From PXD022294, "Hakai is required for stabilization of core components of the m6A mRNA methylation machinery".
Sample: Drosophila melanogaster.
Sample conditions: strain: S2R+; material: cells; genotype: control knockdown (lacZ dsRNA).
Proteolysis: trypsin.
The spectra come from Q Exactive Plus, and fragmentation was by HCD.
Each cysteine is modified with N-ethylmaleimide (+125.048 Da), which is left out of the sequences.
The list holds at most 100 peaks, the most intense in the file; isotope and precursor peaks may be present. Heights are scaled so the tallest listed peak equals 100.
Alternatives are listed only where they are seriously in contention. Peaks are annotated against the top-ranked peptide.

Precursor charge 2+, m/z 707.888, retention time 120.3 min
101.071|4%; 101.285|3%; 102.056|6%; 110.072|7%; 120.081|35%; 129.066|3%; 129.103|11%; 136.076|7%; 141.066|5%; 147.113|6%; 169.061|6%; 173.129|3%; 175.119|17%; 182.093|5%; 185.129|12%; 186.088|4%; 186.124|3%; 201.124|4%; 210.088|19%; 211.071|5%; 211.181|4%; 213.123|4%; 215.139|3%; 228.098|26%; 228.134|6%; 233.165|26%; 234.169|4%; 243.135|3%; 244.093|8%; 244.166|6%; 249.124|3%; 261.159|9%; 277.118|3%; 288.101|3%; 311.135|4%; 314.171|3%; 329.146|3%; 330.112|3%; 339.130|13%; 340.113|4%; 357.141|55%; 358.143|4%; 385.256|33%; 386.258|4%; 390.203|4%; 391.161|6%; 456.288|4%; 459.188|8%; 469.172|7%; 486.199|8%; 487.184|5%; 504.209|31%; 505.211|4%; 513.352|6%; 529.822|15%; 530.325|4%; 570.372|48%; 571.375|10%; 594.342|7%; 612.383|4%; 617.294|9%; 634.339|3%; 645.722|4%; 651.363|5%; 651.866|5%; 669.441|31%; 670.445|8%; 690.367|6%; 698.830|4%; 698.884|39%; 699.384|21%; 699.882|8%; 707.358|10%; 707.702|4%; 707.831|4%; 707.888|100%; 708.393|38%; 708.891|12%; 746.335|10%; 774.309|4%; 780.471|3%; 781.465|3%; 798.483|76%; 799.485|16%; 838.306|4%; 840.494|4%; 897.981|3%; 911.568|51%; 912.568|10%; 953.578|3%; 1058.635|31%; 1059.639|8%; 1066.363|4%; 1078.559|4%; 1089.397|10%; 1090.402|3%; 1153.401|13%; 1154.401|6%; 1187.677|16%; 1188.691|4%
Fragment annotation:
175.119 y1 +R
385.256 y3 +PL
513.352 y4 +K
570.372 y5 +G
669.441 y6 +V
798.483 y7 +E
911.568 y8 +I
456.288 y8(2+)
1058.635 y9 +F
529.822 y9(2+)
1187.677 y10 +E
594.342 y10(2+)
651.363 y11(2+) +N
228.098 b2 +(+42.01)-AN
357.141 b3 +E
504.209 b4 +F
617.294 b5 +I
746.335 b6 +E
780.471 y7-H2O
210.088 b2-H2O
211.071 b2-NH3
339.130 b3-H2O
340.113 b3-NH3
486.199 b4-H2O
487.184 b4-NH3
329.146 a3
698.884 p-H2O(2+)
707.888 p(2+)
186.124 int. GK
215.139 int. IE-CO
233.165 int. FI-CO
243.135 int. IE
244.093 int. NE
249.124 int. EF-CO
261.159 int. FI
277.118 int. EF
390.203 int. EFI
391.161 int. NEF
102.056 imm. E
120.081 imm. F
234.169 int. FI-CO iso1
358.143 b3 iso1
386.258 y3 iso1
505.211 b4 iso1
530.325 y9(2+) iso1
571.375 y5 iso1
651.866 y11(2+) iso1
670.445 y6 iso1
699.384 p-H2O(2+) iso1
699.882 p-H2O(2+) iso2
708.393 p(2+) iso1
708.891 p(2+) iso2
799.485 y7 iso1
912.568 y8 iso1
1059.639 y9 iso1
Peptide candidates:
- (+42.01)-ANEFIEVGKPLR (confidence 50%)
Measured neutral mass: 1413.761 Da